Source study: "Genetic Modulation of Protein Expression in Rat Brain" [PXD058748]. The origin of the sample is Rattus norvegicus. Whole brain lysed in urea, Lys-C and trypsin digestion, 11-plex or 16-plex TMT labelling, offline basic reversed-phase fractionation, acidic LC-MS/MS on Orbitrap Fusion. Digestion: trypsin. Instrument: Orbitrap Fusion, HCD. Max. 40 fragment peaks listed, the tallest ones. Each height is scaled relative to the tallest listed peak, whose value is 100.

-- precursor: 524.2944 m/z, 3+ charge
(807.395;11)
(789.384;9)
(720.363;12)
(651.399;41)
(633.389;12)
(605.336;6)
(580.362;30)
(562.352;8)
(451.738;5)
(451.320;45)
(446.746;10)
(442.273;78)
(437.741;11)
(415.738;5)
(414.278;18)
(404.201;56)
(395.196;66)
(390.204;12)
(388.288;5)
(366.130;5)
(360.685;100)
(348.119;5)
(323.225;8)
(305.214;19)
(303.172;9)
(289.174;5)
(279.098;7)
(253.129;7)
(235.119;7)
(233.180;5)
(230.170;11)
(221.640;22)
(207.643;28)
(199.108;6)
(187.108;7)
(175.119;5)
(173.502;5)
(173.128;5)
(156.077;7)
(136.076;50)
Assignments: 136.076 -> imm Y; 221.640 -> b1++; 279.098 -> YD internal; 303.172 -> b2++; 305.214 -> intact tag; 348.119 -> YDS-H2O internal; 360.685 -> b3++; 366.130 -> YDS internal; 395.196 -> b4-H2O++; 404.201 -> b4++; 414.278 -> a1; 442.273 -> b1; 451.320 -> y1; 451.738 -> b5-H2O++; 562.352 -> y2-H2O; 580.362 -> y2; 605.336 -> b2; 633.389 -> y3-H2O; 651.399 -> y3; 720.363 -> b3; 789.384 -> b4-H2O; 807.395 -> b4
Leading candidate: (tmtpro)-HYDSIAEK(tmtpro) [99%]
Chemical formula: C58[13C]14H113N13[15N]4O21 | Theoretical neutral mass: 1569.8648 Da | Mass error: -2.2 ppm | Protein: Adaptor-related protein complex 1 associated regulatory protein (Ap1ar, F1M9P0) | Position in protein: 187-194 | Protein's organism: Rattus norvegicus | Residues the ladder does not order: none